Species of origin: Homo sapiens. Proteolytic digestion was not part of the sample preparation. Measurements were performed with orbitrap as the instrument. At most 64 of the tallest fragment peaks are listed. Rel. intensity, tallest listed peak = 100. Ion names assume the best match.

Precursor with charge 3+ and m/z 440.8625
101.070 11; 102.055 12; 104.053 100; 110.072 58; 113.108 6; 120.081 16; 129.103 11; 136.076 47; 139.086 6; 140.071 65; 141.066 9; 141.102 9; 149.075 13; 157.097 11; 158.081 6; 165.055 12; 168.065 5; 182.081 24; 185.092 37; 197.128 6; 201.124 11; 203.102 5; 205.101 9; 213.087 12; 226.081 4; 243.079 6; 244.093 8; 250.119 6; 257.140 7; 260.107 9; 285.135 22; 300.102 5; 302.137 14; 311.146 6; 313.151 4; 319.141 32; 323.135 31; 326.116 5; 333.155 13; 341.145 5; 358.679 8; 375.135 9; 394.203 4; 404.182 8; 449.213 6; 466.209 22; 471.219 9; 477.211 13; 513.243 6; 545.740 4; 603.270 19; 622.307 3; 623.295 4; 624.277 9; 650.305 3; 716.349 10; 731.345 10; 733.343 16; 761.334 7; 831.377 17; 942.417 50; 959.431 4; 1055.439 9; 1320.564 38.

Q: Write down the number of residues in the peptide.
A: It has 10 residues.

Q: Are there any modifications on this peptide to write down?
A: No reportable modification.

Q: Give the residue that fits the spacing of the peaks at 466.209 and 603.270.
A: Delta = 137.061; match: histidine (H) (residue mass 137.059).

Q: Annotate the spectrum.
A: y(1) = 182.081, y(2) = 319.141, y(3) = 466.209, y(4) = 603.270, y(4)(2+) = 302.137, y(5) = 716.349, y(5)(2+) = 358.679, y(6) = 831.377, y(7) = 959.431, y(8)(2+) = 545.740, y(7)-NH3 = 942.417, y(7)-H2O(2+) = 471.219, b(2)-H2O = 213.087, a(1) = 102.055, a(2) = 203.102, parent = 1320.564, int QD = 244.093, int HF-CO = 257.140, int MQ = 260.107, int HF = 285.135, int MQD = 375.135, int DIHF = 513.243, imm Q = 101.070, imm M = 104.053, imm H = 110.072, imm F = 120.081, imm Y = 136.076

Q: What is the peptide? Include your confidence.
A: ETMQDIHFHY
Probability correct: 99%

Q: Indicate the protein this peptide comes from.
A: Antiviral innate immune response effector IFIT1 (IFIT1, P09914), residues 375 to 384.